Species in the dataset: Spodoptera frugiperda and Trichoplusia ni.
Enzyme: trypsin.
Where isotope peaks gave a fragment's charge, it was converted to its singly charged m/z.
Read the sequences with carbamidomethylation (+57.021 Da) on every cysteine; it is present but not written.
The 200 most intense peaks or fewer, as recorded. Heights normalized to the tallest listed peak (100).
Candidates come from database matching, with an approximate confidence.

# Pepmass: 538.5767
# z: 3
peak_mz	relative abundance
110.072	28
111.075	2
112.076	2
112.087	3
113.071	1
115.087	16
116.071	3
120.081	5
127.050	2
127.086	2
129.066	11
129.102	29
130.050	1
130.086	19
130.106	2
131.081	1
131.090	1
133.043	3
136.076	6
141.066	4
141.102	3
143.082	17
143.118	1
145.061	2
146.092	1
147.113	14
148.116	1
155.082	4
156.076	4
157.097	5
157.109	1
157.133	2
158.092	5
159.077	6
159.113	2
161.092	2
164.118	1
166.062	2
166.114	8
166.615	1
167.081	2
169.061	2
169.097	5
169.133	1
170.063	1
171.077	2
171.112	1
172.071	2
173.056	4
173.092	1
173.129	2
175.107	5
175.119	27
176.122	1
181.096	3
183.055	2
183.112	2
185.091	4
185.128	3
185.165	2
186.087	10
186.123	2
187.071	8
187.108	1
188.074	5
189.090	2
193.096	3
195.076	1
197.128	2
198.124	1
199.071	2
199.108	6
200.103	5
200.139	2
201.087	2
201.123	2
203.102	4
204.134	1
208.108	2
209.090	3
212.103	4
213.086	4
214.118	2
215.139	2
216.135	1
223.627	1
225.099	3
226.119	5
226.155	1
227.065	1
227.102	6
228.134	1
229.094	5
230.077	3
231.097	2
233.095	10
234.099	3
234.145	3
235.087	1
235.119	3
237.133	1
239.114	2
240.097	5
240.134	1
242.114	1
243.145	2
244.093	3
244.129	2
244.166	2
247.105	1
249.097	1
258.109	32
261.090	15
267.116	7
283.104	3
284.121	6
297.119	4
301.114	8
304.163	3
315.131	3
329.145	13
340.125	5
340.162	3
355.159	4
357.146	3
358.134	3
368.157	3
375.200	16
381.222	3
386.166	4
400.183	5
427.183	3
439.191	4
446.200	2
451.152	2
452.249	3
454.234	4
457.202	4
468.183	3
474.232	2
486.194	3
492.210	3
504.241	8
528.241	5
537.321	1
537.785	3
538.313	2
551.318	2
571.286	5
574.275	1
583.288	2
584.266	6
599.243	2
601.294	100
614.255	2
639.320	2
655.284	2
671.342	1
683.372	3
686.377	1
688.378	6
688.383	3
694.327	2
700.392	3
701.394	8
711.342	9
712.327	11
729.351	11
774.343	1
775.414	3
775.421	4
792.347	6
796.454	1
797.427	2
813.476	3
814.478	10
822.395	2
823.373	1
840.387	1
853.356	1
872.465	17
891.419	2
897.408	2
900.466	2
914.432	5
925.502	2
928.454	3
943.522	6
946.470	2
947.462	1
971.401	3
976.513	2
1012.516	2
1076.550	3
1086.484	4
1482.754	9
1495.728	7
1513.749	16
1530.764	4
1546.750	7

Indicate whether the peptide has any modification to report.
No.

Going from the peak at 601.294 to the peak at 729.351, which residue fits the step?
Spacing 128.057 -> glutamine (Q), residue mass 128.059.

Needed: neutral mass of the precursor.
The expression (m/z − 1.00728) × 3 evaluates to 1612.708 Da.

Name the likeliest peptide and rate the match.
AADAAGAGDGQQPEAER
ID confidence: confident, 99%

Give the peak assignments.
y1 175.119 | y2 304.163 | y3 375.200 | y4 504.241 | y5 601.294 | y6 729.351 | y8 914.432 | y10 1086.484 | b2 143.082 | b3 258.109 | b4 329.145 | b5 400.183 | b6 457.202 | b7 528.241 | y1-H2O 157.109 | y1-NH3 158.092 | y5-H2O 583.288 | y5-NH3 584.266 | y6-H2O 711.342 | y6-NH3 712.327 | y7-NH3 840.387 | y8-NH3 897.408 | b3-H2O 240.097 | b6-H2O 439.191 | a2 115.087 | int GAG 186.087 | int AAG 200.103 | int GDG 230.077 | int AGD 244.093 | int DGQ 301.114 | int DAAG 315.131 | int QPE 355.159 | int GDGQ 358.134 | int PEAE 427.183 | imm. R-NH3 112.087 | y1 M+1 176.122

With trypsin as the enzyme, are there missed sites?
Missed sites: 0.

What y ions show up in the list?
y1, y2, y3, y4, y5, y6, y8 and y10.

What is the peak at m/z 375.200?
At m/z 375.200: y3, corresponding to the last 3 residues (AER), charge 1+.

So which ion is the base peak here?
That peak, m/z 601.294, is y5: the last 5 residues (PEAER), charge 1+.